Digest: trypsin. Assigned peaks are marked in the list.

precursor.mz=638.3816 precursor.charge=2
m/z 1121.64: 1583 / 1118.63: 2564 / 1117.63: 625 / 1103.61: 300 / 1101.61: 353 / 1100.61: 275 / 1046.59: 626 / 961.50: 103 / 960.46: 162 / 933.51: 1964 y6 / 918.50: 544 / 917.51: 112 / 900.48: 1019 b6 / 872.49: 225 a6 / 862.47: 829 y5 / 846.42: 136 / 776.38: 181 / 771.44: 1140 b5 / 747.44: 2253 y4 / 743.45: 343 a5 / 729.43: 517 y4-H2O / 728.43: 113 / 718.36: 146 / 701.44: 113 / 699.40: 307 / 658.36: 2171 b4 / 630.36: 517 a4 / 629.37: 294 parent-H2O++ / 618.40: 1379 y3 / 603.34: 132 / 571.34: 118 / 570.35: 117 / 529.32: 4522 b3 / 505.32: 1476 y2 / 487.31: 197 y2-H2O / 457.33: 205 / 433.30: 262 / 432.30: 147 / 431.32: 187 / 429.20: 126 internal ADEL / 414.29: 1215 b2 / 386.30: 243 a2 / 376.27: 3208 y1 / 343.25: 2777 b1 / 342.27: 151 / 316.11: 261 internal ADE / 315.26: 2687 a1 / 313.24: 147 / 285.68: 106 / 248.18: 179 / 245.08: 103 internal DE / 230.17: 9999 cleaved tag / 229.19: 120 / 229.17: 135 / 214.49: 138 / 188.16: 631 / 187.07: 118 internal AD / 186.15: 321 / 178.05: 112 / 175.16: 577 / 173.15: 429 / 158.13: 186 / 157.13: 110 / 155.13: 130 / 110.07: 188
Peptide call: [+229.1629]-IADELEK[+229.1629]
How sure: near certain, 99%
Mods: a TMT 6/10/11-plex tag on the N-terminus and a TMT 6/10/11-plex tag on K7
Molecular formula: C51[13C]8H100N10[15N]2O18
Theoretical neutral mass: 1274.7488 Da
Mass error: -0.1 ppm
Share of listed intensity explained: 75%
Measured neutral mass: 1274.749 Da
Probable co-eluting peptide: [+229.1629]-MLEDQNLISAHGK[+229.1629], 3+, precursor 638.69. Ions: 433.30: y2; 570.35: y3; 603.34: b3; 718.36: b4; 728.43: y5; 846.42: b5; 960.46: b6